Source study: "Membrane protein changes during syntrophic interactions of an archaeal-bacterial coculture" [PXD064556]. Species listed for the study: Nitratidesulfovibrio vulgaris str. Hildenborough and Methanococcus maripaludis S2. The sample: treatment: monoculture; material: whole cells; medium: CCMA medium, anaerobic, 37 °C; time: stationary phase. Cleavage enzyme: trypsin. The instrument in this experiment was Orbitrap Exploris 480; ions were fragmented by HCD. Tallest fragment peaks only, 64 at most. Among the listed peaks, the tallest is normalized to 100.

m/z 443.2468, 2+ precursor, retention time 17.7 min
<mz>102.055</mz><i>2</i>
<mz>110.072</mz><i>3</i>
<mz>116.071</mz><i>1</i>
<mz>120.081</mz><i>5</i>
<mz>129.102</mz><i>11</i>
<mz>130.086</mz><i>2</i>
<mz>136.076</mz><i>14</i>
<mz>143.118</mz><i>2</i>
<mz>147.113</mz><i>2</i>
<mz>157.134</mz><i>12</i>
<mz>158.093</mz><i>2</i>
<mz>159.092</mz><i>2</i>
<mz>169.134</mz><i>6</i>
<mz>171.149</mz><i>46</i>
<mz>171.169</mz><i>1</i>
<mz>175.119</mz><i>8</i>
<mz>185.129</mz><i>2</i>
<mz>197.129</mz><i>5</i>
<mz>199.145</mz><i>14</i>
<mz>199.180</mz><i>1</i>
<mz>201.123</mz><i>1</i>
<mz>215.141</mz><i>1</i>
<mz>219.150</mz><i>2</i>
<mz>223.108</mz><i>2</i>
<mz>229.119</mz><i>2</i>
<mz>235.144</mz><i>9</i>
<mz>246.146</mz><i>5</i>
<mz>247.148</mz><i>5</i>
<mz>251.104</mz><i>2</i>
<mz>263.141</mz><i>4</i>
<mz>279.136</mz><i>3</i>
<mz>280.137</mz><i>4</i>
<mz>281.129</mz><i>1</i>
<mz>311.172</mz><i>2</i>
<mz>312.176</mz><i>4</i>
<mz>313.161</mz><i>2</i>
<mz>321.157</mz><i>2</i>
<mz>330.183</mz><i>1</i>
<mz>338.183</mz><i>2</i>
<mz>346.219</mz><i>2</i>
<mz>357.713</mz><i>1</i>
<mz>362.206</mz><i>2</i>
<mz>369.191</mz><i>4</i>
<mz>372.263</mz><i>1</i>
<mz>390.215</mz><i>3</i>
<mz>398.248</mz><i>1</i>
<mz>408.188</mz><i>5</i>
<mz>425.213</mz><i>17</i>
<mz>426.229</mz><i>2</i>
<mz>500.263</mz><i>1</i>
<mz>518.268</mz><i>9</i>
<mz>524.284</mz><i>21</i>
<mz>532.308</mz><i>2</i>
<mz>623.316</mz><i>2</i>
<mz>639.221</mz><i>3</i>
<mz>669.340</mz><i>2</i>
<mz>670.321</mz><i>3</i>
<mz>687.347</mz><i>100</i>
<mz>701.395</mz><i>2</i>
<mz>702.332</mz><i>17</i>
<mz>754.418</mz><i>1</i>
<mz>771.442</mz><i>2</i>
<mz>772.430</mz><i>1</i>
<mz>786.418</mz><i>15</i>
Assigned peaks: 687.347 y5 | 171.149 a2 | 524.284 y4 | 425.213 y3 | 786.418 y6 | 199.145 b2 | 136.076 immonium Y | 235.144 internal VY-CO | 175.119 y1 | 408.188 y3-NH3 | 263.141 internal VY | 670.321 y5-NH3 | 321.157 y2-NH3 | 669.340 y5-H2O | 158.093 y1-NH3 | 362.206 b3 | 251.104 internal SY | 223.108 internal SY-CO | 338.183 y2
Interpretation: VVYVSYR (99%)
Chemical formula: C42H64N10O11
Monoisotopic mass: 884.4756 Da
Explained intensity: 65%
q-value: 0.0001
Precursor neutral mass: 884.479 Da